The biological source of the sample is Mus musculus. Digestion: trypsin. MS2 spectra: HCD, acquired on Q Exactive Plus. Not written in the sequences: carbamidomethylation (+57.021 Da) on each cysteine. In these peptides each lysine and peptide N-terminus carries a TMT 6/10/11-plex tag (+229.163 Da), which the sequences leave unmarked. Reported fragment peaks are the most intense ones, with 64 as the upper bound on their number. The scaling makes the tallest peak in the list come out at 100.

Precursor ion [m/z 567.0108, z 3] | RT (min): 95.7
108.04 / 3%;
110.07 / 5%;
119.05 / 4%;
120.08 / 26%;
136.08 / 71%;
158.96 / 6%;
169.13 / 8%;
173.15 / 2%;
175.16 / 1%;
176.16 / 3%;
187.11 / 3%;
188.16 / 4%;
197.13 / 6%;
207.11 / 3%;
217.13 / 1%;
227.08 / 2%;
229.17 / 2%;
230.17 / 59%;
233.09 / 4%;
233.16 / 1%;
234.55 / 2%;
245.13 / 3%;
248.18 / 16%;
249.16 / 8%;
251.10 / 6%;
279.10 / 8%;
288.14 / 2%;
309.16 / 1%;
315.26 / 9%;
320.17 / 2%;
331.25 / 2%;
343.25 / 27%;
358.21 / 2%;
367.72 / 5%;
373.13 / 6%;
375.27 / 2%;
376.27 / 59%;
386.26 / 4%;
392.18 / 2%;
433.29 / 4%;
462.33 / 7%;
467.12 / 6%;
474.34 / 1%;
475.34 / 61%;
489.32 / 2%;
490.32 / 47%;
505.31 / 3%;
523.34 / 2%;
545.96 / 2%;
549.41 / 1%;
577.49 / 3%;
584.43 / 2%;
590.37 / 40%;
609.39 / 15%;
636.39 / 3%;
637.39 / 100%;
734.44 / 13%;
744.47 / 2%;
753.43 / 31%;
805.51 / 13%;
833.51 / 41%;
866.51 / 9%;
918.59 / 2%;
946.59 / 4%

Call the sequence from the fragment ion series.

Given a precursor m/z of 567.0108 and a charge of 3+, the neutral mass equals 1698.011 Da.

y-ion ladder, read starting at the C-terminus, from H2O plus a proton (19.018):
y1 376.27: +357.25 = K(+229.16)
y2 475.34: +99.07 = V
y3 590.37: +115.03 = D
y4 753.43: +163.06 = Y
y5 866.51: +113.08 = L/I
From the last y ion to the intact peptide (MH+): 832.51 = a stretch that the mass alone does not identify

Beginning at a proton (1.007), read the b ions from the N-terminus:
b1 343.25: +342.24 = L/I with the terminal +229.16
b2 490.32: +147.07 = F
b3 637.39: +147.07 = F
b4 734.44: +97.05 = P
b5 833.51: +99.07 = V
b6 946.59: +113.08 = L/I

Peptide: LFFPVIYDVK | calculated mass: 1698.016 Da. The mass differences alone cannot distinguish L from I.

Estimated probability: 99%
Peak assignments: 376.27 = y1 | 475.34 = y2 | 590.37 = y3 | 753.43 = y4 | 866.51 = y5 | 343.25 = b1 | 490.32 = b2 | 637.39 = b3 | 734.44 = b4 | 833.51 = b5 | 946.59 = b6 | 315.26 = a1 | 462.33 = a2 | 609.39 = a3 | 805.51 = a5 | 169.13 = internal PV-CO | 197.13 = internal PV | 217.13 = internal FP-CO | 245.13 = internal FP | 251.10 = internal YD-CO | 279.10 = internal YD | 392.18 = internal IYD | 120.08 = immonium F | 136.08 = immonium Y | 230.17 = cleaved tag